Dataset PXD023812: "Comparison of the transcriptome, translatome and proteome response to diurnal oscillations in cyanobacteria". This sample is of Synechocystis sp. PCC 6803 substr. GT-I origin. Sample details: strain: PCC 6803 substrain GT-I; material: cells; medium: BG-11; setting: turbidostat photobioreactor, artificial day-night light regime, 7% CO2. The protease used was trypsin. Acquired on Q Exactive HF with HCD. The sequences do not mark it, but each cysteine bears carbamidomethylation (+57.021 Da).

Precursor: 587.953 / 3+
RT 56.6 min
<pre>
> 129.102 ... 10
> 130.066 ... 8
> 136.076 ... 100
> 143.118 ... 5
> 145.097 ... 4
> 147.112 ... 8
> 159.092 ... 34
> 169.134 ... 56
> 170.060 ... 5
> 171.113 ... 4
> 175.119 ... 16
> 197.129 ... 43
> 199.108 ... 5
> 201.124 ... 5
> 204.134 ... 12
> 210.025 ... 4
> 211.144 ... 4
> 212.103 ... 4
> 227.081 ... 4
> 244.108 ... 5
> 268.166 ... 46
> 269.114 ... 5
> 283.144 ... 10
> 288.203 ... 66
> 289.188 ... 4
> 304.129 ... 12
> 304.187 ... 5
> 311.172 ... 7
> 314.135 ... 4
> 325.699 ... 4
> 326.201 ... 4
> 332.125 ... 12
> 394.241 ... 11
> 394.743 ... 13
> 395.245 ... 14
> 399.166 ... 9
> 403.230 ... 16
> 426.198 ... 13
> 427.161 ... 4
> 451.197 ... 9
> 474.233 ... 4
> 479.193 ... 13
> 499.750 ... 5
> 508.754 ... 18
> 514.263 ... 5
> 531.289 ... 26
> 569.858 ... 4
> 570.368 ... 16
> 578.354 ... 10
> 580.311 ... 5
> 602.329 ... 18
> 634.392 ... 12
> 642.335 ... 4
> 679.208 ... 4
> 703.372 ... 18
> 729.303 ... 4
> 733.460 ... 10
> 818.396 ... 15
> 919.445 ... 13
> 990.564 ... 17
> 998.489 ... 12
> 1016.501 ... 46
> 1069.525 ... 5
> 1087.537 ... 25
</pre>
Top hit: [-17.0265]-QGYFPVAPTDTAQDIR (confident, 99%)
Modifications: cyclisation to pyroglutamate on the N-terminus | Elemental formula: C79H116N20O26 | Calculated monoisotopic mass: 1760.8370 Da | Explained intensity: 68% | Cleavages seen: 12 of 15 | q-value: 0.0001 | From protein: Glutamine synthetase (glnA, P77961) | Organism: Synechocystis sp. | Precursor neutral mass: 1760.837 Da | Residues whose order the peaks leave open: Q1-Y3, P5-V6
Ions assigned:
y1 175.119
y2 288.203
y3 403.230
y4 531.289
y5 602.329
y6 703.372
y7 818.396
y8 919.445
y9 1016.501
y9++ 508.754
y10 1087.537
y12++ 642.335
b3 332.125
b4 479.193
y4-NH3 514.263
y9-H2O 998.489
y9-H2O++ 499.750
y10-H2O 1069.525
a3 304.129
a4 451.197
int(VA-CO) 143.118
int(PV-CO) 169.134
int(VA) 171.113
int(PV) 197.129
int(PT) 199.108
int(PVA) 268.166
int(PTD) 314.135
imm Y 136.076